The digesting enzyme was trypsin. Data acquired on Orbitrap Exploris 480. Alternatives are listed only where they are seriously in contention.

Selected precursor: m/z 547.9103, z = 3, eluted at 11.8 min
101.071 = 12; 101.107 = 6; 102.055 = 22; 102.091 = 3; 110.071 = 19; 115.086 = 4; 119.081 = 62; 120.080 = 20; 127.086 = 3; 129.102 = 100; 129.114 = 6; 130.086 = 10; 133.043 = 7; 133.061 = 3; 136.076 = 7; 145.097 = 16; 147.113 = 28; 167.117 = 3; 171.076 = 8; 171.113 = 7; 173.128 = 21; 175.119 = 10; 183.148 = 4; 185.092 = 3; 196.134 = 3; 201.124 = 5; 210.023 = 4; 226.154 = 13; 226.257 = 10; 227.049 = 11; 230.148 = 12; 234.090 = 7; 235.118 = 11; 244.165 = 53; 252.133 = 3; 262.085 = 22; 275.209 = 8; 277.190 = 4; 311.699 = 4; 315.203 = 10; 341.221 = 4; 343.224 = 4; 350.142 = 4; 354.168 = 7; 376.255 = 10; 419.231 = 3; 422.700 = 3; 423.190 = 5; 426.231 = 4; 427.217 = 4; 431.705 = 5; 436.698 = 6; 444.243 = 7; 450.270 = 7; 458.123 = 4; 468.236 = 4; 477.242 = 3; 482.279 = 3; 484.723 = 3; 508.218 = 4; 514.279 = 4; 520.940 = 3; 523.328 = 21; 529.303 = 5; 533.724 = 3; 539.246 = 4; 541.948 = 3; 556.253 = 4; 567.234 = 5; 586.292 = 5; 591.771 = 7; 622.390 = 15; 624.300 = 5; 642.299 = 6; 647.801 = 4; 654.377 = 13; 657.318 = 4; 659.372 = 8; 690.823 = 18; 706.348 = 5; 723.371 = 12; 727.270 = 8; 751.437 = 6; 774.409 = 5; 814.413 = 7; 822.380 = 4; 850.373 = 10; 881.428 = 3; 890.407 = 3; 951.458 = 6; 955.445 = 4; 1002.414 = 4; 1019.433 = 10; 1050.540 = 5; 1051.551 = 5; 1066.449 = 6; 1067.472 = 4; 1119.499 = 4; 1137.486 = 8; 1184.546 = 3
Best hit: TC(cam)PTAC(cam)HC(cam)PLEAPK - 99%
Modified residues: carbamidomethylation on C2, carbamidomethylation on C6 and carbamidomethylation on C8
Chemical formula: C67H108N20O22S3
Theoretical neutral mass: 1640.7109 Da
Explained intensity: 42%
Cleavages seen: 11 of 13
Measured neutral mass: 1640.709 Da
Termini: one end was not made by the enzyme
Stretches of unproven order: T1-C2, P9-L10
What each peak is: 101.107 (imm(K)), 102.055 (imm(E)), 110.071 (imm(H)), 129.102 (y1-18), 130.086 (y1-17), 133.043 (imm(C(cam))), 147.113 (y1), 226.154 (y2-18), 234.090 (a2), 244.165 (y2), 262.085 (b2), 315.203 (y3), 426.231 (y4-18), 427.217 (y4-17), 444.243 (y4), 458.123 (C(cam)HC(cam) internal), 556.253 (y9^2), 567.234 (PTAC(cam)H internal), 591.771 (y10^2), 642.299 (y11^2), 654.377 (y6), 690.823 (y12^2), 814.413 (y7), 951.458 (y8)